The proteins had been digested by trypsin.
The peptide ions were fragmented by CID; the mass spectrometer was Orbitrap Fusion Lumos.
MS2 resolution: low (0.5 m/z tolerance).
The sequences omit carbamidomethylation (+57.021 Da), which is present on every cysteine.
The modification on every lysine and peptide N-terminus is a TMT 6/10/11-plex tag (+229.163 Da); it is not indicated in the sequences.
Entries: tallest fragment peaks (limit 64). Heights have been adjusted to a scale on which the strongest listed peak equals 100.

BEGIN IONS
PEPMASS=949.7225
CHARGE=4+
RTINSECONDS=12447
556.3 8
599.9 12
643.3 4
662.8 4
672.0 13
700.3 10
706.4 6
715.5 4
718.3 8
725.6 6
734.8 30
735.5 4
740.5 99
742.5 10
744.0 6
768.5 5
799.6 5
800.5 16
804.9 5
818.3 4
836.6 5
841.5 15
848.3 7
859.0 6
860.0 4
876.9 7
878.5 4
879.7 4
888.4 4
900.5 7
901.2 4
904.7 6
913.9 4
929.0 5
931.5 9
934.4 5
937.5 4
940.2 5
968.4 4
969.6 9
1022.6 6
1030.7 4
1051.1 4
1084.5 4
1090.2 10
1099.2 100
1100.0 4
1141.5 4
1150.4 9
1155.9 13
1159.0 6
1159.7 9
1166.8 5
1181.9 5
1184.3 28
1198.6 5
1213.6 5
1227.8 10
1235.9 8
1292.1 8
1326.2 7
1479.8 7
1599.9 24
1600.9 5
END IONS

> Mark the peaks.
1099.2  y21(2+)
740.5  y14(2+)
1184.3  y23(2+)
1599.9  b13
800.5  b13(2+)
841.5  b6
1155.9  y22(2+)
672.0  b10(2+)
599.9  y11(2+)
1090.2  y21-H2O(2+)
1227.8  y24(2+)
742.5  b5
969.6  b7
1150.4  b20-H2O(2+)
1292.1  y25(2+)
556.3  b3
876.9  y17(2+)
1479.8  y14
1159.0  b20(2+)
1022.6  b17(2+)
1198.6  y11
1213.6  b9
1600.9  b13 M+1
804.9  y15(2+)
1030.7  y9

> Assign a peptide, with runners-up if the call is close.
QVVSVVQDEESGLPFEAGSEPPSPASPDNVTELR
Confidence: 0.99